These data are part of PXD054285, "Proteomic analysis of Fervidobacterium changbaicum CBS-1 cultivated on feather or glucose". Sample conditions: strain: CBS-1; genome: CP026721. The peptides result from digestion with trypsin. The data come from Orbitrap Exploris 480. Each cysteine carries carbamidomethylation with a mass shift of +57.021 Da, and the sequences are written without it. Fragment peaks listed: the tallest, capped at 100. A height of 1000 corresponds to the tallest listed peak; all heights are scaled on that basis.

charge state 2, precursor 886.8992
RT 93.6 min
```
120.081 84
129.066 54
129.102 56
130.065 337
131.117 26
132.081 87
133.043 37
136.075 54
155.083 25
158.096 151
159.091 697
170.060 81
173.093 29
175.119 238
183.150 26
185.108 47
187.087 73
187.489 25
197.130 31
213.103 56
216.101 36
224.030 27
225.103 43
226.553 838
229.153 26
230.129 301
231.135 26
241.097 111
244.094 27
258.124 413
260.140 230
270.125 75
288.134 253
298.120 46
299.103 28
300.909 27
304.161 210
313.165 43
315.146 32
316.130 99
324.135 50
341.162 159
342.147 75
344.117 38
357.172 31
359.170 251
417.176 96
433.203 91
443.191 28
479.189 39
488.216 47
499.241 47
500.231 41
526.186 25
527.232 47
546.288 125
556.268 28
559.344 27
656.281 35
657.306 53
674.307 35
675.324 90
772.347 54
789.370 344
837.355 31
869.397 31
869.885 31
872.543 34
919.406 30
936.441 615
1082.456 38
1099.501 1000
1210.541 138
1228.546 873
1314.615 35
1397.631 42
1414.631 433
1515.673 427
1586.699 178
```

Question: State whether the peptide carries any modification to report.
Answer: No, nothing to report.

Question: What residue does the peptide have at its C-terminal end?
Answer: R (arginine).

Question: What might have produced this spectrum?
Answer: WATWEYFNELEER
Match confidence: very strong

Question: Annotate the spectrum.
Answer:
imm F 120.081
imm Y 136.075
int(AT-H2O) 155.083
imm W 159.091
int(AT) 173.093
y1 175.119
a2 230.129
int(NE) 244.094
b2 258.124
int(TW-CO) 260.140
int(TW-H2O) 270.125
int(TW) 288.134
int(WE-H2O) 298.120
y2 304.161
int(WE) 316.130
b3-H2O 341.162
b3 359.170
int(TWE) 417.176
y3 433.203
int(WEY) 479.189
int(ATWE) 488.216
y4 546.288
b5-H2O 656.281
y5 675.324
y6-NH3 772.347
y6 789.370
b6 837.355
y7-NH3 919.406
y7 936.441
y8 1099.501
y9-H2O 1210.541
y9 1228.546
y10 1414.631
y11 1515.673
y12 1586.699

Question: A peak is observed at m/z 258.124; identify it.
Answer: m/z 258.124 is assigned as b2, that is, the first 2 residues (WA), charge 1+.